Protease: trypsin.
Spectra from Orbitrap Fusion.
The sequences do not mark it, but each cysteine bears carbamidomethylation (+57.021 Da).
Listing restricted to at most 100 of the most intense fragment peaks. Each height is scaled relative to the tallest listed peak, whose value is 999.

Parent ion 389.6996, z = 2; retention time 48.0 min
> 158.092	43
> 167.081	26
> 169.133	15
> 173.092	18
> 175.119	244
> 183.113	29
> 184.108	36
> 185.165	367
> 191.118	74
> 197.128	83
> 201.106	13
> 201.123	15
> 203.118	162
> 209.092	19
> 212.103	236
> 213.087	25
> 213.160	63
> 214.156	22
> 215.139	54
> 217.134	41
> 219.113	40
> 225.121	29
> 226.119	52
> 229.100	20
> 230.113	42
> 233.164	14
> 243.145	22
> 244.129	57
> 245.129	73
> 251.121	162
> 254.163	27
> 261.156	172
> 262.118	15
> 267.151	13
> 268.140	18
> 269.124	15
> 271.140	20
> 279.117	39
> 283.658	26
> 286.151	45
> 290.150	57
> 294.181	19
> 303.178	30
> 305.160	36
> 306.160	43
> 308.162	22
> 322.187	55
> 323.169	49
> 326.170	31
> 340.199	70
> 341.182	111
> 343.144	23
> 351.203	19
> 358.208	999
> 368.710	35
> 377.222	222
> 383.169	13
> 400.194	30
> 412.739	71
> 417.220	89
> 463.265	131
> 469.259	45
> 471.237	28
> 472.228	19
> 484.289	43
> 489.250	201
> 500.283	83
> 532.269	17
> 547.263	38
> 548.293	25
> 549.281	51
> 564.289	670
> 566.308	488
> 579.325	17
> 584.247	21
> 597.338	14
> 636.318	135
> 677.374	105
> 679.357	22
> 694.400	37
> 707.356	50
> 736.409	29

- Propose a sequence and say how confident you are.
  AAFMPNK [high, 98%]

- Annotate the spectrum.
  243.145: y2-H2O
244.129: y2-NH3
245.129: y4 2+
261.156: y2
290.150: b3
340.199: y3-H2O
341.182: y3-NH3
343.144: internal MPN
358.208: y3
471.237: y4-H2O
472.228: y4-NH3
489.250: y4
636.318: y5
707.356: y6

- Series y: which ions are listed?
  y2, y3, y4, y5 and y6.